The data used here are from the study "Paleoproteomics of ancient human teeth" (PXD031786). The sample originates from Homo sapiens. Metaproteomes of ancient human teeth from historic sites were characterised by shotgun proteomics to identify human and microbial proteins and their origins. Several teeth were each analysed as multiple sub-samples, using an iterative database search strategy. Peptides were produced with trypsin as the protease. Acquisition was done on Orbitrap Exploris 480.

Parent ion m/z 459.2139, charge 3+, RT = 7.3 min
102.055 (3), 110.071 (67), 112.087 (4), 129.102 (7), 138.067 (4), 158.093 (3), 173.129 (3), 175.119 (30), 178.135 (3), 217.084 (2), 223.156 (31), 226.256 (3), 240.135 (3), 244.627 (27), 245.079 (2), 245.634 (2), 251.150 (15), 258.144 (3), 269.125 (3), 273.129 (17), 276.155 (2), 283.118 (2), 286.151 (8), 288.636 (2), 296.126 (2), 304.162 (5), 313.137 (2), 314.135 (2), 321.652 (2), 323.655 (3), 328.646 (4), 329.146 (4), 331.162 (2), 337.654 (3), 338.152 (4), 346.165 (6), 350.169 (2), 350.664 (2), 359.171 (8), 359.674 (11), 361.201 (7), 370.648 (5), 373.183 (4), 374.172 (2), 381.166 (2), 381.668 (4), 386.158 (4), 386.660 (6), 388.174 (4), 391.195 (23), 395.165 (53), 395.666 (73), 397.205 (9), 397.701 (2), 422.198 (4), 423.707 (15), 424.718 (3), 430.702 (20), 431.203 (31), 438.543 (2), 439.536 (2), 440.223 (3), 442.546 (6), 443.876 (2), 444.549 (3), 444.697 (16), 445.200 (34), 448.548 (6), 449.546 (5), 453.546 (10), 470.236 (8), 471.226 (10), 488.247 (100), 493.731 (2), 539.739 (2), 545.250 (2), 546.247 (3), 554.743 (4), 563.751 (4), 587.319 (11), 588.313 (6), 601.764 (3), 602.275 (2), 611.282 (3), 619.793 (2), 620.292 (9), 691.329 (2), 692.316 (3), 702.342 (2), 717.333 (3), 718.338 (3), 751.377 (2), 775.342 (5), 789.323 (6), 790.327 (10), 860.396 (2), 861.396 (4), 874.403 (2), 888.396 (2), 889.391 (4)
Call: unassigned
Measured neutral mass: 1374.620 Da